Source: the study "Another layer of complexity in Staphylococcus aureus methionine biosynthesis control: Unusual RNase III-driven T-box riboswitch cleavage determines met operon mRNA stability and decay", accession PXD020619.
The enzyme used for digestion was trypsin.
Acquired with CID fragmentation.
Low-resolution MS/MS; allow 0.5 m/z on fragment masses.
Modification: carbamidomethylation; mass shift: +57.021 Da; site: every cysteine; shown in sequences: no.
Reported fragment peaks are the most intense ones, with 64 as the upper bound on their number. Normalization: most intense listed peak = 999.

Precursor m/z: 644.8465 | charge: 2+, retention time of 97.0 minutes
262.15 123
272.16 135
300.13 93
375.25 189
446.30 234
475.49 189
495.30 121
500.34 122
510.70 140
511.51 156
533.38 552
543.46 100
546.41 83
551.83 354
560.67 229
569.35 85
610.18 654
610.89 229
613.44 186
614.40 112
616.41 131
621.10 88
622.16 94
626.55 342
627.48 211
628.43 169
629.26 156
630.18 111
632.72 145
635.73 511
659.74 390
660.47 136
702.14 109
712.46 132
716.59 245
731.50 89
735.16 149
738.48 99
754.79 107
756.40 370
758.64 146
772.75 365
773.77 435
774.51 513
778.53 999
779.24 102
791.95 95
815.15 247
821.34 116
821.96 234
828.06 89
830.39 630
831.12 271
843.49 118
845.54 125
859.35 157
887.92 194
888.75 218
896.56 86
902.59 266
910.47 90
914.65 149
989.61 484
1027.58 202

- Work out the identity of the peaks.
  {"262.15": "y2", "272.16": "a3", "300.13": "b3", "375.25": "y3", "446.30": "y4", "495.30": "y9^2+", "533.38": "y5", "551.83": "y10^2+", "635.73": "prec-H2O^2+", "738.48": "b7-H2O", "756.40": "b7", "774.51": "y7", "843.49": "b8", "896.56": "b9-H2O", "902.59": "y8", "914.65": "b9", "989.61": "y9", "1027.58": "b10"}

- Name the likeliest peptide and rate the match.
  DALSQQLSALSR (99%)